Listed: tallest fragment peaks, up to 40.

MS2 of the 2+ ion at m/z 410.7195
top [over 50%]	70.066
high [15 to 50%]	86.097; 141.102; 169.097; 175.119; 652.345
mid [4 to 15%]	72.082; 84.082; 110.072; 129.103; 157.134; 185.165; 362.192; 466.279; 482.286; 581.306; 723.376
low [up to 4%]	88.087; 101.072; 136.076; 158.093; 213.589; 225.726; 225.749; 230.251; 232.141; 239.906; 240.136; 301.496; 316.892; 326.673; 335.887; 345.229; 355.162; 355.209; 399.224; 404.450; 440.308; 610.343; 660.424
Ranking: {"PAADYKR": "firm"}
Formula: C36H57N11O11
Intensity explained: 72%
Cleavage: one end was not made by the enzyme
Order not shown by the fragments: Y5-K6
What each peak is: 70.066 -> immonium P | 141.102 -> a2 | 169.097 -> b2 | 175.119 -> y1 | 652.345 -> y5 | 466.279 -> y3 | 723.376 -> y6 | 362.192 -> y6++ | 84.082 -> immonium K-NH3 | 581.306 -> y4 | 355.162 -> b4 | 240.136 -> b3 | 136.076 -> immonium Y | 326.673 -> y5++ | 158.093 -> y1-NH3

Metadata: The sample is from Streptomyces peucetius subsp. caesius. The protease used was trypsin. The instrument was Q Exactive HF, and the fragmentation method was HCD.